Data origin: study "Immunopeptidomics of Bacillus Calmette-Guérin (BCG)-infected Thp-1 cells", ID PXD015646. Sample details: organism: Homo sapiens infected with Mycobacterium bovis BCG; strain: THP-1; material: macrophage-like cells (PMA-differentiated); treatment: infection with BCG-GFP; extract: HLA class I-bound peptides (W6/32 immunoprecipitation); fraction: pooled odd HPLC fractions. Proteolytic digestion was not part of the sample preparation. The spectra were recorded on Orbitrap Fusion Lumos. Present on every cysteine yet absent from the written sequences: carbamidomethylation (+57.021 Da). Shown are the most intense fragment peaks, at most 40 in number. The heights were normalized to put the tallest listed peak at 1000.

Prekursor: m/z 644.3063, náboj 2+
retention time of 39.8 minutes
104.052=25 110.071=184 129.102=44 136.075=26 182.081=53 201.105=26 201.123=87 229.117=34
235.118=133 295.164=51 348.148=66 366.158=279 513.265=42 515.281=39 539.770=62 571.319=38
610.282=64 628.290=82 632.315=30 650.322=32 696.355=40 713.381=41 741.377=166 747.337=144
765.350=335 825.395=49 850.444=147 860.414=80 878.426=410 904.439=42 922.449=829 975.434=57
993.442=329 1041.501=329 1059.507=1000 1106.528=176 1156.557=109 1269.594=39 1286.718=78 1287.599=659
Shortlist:
#1 MPHPETGKDLY - very high, 99%
Modifications: none; Bonds covered: 7 of 10; Order taken from the database: T6-D9
Annotated peaks:
182.081	y1
295.164	y2
696.355	y6
825.395	y7
922.449	y8
1059.507	y9
1156.557	y10
366.158	b3
993.442	b9
1106.528	b10
904.439	y8-H2O
1041.501	y9-H2O
348.148	b3-H2O
975.434	b9-H2O
201.105	a2
1287.599	parent
201.123	internal DL-CO
229.117	internal DL
235.118	internal PH
513.265	internal PETGK
628.290	internal PETGKD
104.052	imm. M
110.071	imm. H
136.075	imm. Y